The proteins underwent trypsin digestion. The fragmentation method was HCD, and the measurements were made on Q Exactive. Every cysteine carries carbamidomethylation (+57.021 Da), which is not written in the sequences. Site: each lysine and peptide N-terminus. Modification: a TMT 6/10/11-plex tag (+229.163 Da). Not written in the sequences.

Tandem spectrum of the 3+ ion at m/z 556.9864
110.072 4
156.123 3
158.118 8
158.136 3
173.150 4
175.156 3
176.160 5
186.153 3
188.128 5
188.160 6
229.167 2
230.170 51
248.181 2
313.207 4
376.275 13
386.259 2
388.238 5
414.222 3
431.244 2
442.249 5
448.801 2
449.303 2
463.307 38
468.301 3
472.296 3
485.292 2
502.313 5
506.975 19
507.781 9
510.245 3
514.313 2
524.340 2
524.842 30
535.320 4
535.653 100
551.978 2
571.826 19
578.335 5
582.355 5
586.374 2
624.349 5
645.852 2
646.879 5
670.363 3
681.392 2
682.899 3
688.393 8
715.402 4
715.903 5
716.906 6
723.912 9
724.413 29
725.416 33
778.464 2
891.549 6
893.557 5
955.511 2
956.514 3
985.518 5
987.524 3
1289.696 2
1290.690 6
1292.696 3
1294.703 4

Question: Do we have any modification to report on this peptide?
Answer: Yes, report oxidation on M1.

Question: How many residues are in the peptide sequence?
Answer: 8 residues long.

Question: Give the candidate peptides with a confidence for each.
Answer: M(+15.99)EDIKDSK
How sure: 99%
Next best: none close

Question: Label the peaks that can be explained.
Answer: 230.170 [tag ion] | 376.275 [y(1)] | 442.249 [b(2)-CH4SO] | 463.307 [y(2)] | 468.301 [y(4)++] | 524.842 [y(5)++] | 535.653 [precursor-CH4SO+++] | 578.335 [y(3)] | 582.355 [y(6)++] | 646.879 [y(7)++] | 670.363 [b(4)-CH4SO]

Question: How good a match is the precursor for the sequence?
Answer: Since the calculated m/z is 556.9864, the error works out to +0.1 ppm.

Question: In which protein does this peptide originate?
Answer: Ectonucleoside triphosphate diphosphohydrolase 1 (Entpd1, P55772), residues 1 to 8.

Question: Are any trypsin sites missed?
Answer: The missed-cleavage count is 1, with no cut after K5.